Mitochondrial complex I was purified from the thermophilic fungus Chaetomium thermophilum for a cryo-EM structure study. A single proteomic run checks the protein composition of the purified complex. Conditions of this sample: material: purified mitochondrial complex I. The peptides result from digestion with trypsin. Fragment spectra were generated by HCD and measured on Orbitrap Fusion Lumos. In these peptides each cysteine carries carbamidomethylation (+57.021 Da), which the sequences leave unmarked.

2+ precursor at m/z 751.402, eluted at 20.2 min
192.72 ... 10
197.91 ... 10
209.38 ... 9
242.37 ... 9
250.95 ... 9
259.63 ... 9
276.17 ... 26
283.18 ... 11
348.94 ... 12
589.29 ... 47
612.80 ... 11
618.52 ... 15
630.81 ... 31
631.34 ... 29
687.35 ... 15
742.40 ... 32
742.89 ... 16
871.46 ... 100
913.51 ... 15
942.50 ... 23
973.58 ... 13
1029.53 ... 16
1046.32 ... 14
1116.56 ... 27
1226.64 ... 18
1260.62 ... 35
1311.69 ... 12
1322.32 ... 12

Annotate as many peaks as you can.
{"y2 +TR": 276.17, "y5 +PSE": 589.29, "y8 +PGK": 871.46, "y9 +A": 942.50, "y10 +S": 1029.53, "y11 +S": 1116.56, "y13 +GS": 1260.62, "y13^2": 630.81, "y14^2 +L": 687.35, "b7": 631.34, "b10 +PGK": 913.51, "b13 +PSE": 1226.64, "p-18^2": 742.40, "p-17^2": 742.89, "internal PGK": 283.18}

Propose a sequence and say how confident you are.
KLGSSSAPGKPSETR
Estimated confidence: 0.99
Alternatives: none